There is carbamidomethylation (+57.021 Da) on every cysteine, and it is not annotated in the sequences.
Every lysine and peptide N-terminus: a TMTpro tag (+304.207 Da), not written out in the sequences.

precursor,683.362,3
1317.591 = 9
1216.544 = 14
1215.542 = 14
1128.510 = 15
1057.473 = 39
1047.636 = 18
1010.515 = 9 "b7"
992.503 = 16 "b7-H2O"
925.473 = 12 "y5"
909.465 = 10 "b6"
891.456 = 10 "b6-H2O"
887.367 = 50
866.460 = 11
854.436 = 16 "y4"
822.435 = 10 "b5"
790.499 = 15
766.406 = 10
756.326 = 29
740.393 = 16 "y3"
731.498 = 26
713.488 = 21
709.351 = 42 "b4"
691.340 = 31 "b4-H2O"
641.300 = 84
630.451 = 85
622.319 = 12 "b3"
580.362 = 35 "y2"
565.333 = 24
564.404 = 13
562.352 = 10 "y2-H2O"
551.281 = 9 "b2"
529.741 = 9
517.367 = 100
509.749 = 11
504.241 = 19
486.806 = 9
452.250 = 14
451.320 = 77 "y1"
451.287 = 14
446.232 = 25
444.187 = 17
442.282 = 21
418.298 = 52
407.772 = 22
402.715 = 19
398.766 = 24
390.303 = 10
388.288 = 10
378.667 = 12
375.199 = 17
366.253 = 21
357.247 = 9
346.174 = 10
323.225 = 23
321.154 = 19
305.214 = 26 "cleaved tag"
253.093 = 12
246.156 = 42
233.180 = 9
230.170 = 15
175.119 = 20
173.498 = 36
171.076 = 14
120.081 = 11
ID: MDASLSTLANCEK (99%)
Modifications: only the fixed ones
Formula: C73[13C]14H148N18[15N]4O29S2
Calculated monoisotopic mass: 2047.0575 Da
Source protein: Dynein axonemal light chain 1 (Dnal1, A0A096MJZ0)
Organism: Rattus norvegicus
Order taken from the database: M1-D2

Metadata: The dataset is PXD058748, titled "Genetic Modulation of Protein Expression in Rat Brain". Species of origin: Rattus norvegicus. Sample details: material: whole brain. Proteolysis was carried out with trypsin. Instrument: Orbitrap Fusion, HCD.